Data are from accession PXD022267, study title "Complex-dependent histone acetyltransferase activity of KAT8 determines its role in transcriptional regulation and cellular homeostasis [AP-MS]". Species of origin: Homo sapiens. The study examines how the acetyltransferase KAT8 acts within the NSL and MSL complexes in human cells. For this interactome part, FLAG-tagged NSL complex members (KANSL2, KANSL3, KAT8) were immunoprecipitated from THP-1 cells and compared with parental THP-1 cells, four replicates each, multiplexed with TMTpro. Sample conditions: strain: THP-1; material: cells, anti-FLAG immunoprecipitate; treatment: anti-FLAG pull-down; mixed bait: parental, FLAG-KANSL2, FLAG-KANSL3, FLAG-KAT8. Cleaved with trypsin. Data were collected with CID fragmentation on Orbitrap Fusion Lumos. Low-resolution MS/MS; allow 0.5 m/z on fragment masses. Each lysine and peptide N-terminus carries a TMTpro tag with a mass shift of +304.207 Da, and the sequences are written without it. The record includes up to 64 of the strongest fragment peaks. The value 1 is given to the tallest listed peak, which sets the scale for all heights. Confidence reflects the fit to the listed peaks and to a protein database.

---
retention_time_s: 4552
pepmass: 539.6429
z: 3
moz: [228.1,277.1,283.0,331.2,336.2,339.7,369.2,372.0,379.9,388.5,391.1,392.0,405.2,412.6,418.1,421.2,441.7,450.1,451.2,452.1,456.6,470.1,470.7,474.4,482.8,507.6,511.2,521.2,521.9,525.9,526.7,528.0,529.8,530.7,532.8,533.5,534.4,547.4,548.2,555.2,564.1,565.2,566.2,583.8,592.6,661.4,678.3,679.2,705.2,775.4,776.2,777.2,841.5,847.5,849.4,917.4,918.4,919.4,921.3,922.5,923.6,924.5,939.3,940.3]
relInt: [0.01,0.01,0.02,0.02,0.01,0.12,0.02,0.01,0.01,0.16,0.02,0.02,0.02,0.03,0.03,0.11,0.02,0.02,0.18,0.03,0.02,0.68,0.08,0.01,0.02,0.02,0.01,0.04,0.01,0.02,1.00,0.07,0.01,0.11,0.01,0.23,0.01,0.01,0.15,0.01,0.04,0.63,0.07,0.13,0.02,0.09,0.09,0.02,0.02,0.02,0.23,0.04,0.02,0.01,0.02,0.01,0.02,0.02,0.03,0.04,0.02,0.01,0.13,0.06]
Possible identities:
- DVDAAYLNK, 0.80
- other, 0.20
Observed mass: 1615.907 Da
Fragment matches:
339.7: y3^2+
388.5: b5^2+
421.2: y4^2+
451.2: y1
452.1: y1 isotope
470.1: b6^2+
526.7: b7^2+
533.5: prec-18^3+
548.2: y2-17
565.2: y2
566.2: y2 isotope
583.8: b8^2+
678.3: y3
679.2: y3 isotope
705.2: b4
776.2: b5
777.2: b5 isotope
921.3: b6-18
939.3: b6
940.3: b6 isotope